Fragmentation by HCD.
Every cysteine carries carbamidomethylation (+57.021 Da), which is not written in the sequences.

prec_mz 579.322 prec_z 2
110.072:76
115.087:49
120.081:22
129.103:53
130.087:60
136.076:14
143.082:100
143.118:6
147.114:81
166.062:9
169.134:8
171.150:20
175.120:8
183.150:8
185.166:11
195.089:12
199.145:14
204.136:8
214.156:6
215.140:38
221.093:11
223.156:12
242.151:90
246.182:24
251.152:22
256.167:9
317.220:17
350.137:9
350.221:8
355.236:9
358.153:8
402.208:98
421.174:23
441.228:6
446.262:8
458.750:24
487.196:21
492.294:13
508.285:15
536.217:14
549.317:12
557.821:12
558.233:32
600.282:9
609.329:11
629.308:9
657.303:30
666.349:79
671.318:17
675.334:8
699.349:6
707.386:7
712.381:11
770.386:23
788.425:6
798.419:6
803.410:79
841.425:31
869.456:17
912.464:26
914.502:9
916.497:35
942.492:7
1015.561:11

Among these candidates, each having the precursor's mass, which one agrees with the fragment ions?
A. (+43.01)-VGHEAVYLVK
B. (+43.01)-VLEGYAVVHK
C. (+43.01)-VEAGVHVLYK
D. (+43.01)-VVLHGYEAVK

(+43.01)-VVLHGYEAVK, labeled D. Count the b and y ions that match: 6 for A, 5 for B, 4 for C and 20 for D.

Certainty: firm
Peak assignments:
immonium H 110.07
a1 115.09
y1-H2O 129.10
y1-NH3 130.09
immonium Y 136.08
b1 143.08
y1 147.11
internal HG 195.09
a2 214.16
internal GY 221.09
internal LH-CO 223.16
b2 242.15
y2 246.18
internal LH 251.15
y3 317.22
internal GYE 350.14
internal VLH 350.22
b3 355.24
internal HGY 358.15
y7 2+ 402.21
internal GYEA 421.17
y4 446.26
y8 2+ 458.75
internal HGYE 487.20
b4 492.29
y9 2+ 508.29
b5 549.32
y5 609.33
y6 666.35
b6 712.38
y7 803.41
b7 841.43
b8 912.46
y8 916.50
y9 1015.56